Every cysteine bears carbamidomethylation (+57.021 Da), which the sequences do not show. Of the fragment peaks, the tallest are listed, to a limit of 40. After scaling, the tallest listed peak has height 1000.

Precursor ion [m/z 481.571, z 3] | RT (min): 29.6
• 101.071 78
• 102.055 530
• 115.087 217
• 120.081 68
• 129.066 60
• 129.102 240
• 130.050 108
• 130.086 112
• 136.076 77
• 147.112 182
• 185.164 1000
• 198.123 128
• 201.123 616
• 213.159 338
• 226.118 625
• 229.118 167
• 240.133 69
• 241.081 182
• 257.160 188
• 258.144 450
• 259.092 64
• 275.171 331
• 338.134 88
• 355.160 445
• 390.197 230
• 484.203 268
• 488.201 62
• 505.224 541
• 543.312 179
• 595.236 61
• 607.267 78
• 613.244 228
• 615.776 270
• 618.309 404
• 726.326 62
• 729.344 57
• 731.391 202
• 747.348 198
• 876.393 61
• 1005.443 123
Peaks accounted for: 147.11 y1 +K | 275.17 y2 +Q | 390.20 y3 +D | 505.22 y4 +D | 618.31 y5 +L | 747.35 y6 +E | 876.39 y7 +E | 1005.44 y8 +E | 615.78 y10 2+ +PQ | 213.16 b2 +LV | 129.10 y1-H2O | 130.09 y1-NH3 | 257.16 y2-H2O | 258.14 y2-NH3 | 488.20 y4-NH3 | 729.34 y6-H2O | 607.27 y10-NH3 2+ | 185.16 a2 | 198.12 internal PQ-CO | 201.12 internal LD-CO | 226.12 internal PQ | 229.12 internal LD | 241.08 internal EE-H2O | 259.09 internal EE | 355.16 internal PQE | 484.20 internal PQEE | 613.24 internal PQEEE | 726.33 internal PQEEEL | 101.07 immonium Q | 102.06 immonium E
Candidates, best first:
1) LVPQEEELDDQK (confidence 99%)
Molecular formula: C61H99N15O25; Monoisotopic mass: 1441.6937 Da; Protein match: X-ray repair cross-complementing protein 6 (XRCC6, P12956); Residues: 413-424; Measured neutral mass: 1441.691 Da; Stretches of unproven order: L1-V2, P3-Q4

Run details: The sample analysed here came from Homo sapiens. The sample: strain: K562; treatment: none (nuclear proteome); extract: nuclear extract, FASP digest; method: label-free, SAX fractionation; fraction: SAX pH 3. The technique used to fragment the peptides was HCD.